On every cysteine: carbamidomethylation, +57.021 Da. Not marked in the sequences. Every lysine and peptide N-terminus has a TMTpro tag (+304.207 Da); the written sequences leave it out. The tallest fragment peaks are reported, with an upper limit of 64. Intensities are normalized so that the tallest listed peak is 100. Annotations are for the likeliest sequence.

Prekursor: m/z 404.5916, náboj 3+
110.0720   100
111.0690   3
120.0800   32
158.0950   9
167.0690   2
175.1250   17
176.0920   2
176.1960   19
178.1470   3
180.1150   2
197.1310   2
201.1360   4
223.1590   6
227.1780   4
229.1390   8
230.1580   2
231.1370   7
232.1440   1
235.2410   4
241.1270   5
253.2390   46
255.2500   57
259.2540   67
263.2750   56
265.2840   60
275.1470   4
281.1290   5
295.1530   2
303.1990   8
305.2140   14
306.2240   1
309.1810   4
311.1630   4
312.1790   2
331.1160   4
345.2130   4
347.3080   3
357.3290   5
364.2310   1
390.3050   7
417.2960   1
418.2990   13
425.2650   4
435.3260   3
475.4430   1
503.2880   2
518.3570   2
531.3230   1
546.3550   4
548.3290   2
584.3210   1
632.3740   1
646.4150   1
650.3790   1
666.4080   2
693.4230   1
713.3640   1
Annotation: 110.0720 immonium H | 158.0950 y1-NH3+ | 295.1530 y2-NH3+ | 305.2140 tag ion | 312.1790 y2+ | 390.3050 a1+ | 418.2990 b1+ | 425.2650 y3+ | 518.3570 a2+ | 546.3550 b2+ | 646.4150 a3+ | 666.4080 y5+
Peptide matches:
1. LQQLLHR, probability 0.80
Neutral mass: 1210.753 Da

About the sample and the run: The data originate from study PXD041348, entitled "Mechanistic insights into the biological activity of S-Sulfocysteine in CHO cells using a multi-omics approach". Taxonomy: Cricetulus griseus. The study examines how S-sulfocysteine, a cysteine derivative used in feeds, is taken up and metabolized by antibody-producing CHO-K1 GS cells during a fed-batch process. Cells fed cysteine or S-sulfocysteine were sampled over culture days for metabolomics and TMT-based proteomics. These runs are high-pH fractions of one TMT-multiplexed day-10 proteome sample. Experimental condition: run type: fraction series; strain: CHO-K1 GS; material: cells; extract: tryptic peptides, high pH reversed-phase fraction; fraction: fraction 4. Proteins were cut into peptides with trypsin. Spectra from timsTOF Pro.